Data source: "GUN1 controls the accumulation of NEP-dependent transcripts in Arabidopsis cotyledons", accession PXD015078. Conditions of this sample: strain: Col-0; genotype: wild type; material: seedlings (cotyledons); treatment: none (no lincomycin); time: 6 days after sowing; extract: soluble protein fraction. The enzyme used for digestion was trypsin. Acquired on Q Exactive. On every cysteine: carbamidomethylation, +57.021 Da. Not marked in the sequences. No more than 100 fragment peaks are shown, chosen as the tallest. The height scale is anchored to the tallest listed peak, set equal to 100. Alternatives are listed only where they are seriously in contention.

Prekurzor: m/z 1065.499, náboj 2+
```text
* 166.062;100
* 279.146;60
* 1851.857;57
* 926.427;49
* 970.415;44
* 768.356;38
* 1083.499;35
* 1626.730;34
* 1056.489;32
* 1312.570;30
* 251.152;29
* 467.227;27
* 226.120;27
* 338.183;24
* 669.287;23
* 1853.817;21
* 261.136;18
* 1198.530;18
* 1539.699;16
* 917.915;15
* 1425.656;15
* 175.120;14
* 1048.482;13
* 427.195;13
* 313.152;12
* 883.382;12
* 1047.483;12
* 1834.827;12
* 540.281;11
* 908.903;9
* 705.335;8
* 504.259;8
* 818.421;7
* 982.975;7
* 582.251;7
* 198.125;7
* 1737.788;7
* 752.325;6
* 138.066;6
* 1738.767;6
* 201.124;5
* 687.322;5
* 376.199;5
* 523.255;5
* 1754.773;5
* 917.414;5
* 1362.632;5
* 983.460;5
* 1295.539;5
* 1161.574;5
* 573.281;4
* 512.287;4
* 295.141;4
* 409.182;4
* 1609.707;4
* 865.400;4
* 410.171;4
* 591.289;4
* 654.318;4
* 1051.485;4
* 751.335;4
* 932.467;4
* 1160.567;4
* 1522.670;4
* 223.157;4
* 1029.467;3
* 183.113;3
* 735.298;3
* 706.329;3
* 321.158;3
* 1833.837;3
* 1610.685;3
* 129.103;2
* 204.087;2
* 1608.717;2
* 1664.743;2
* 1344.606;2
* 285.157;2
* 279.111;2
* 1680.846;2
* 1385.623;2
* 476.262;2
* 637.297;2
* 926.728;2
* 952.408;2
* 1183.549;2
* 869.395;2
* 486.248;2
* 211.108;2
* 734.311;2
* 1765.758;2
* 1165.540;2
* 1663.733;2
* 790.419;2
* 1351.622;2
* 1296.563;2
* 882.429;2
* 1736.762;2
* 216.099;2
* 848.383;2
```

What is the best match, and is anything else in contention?
[+27.9949]-HLPQSNLNDISDVSDEYR
Chance of being right: 0.85
Other possibilities: another sequence or form 0.15

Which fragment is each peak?
| m/z | ion |
|---|---|
| 175.120 | y1 |
| 338.183 | y2 |
| 467.227 | y3 |
| 582.251 | y4 |
| 669.287 | y5 |
| 768.356 | y6 |
| 883.382 | y7 |
| 970.415 | y8 |
| 1083.499 | y9 |
| 1198.530 | y10 |
| 1312.570 | y11 |
| 1425.656 | y12 |
| 1539.699 | y13 |
| 1626.730 | y14 |
| 1851.857 | y16 |
| 926.427 | y16++ |
| 982.975 | y17++ |
| 166.062 | b1 |
| 279.146 | b2 |
| 376.199 | b3 |
| 504.259 | b4 |
| 591.289 | b5 |
| 705.335 | b6 |
| 818.421 | b7 |
| 932.467 | b8 |
| 1047.483 | b9 |
| 1160.567 | b10 |
| 1362.632 | b12 |
| 321.158 | y2-NH3 |
| 751.335 | y6-NH3 |
| 952.408 | y8-H2O |
| 1295.539 | y11-NH3 |
| 1522.670 | y13-NH3 |
| 1608.717 | y14-H2O |
| 1609.707 | y14-NH3 |
| 1833.837 | y16-H2O |
| 1834.827 | y16-NH3 |
| 917.414 | y16-H2O++ |
| 917.915 | y16-NH3++ |
| 261.136 | b2-H2O |
| 486.248 | b4-H2O |
| 573.281 | b5-H2O |
| 687.322 | b6-H2O |
| 138.066 | a1 |
| 251.152 | a2 |
| 476.262 | a4 |
| 790.419 | a7 |
| 1056.489 | p-H2O++ |
| 183.113 | int(IS-H2O) |
| 198.125 | int(PQ-CO) |
| 201.124 | int(IS) |
| 216.099 | int(QS) |
| 226.120 | int(PQ) |
| 295.141 | int(PQS-H2O) |
| 313.152 | int(PQS) |
| 427.195 | int(PQSN) |
| 540.281 | int(PQSNL) |
| 1048.482 | b9 M+1 |
| 1161.574 | b10 M+1 |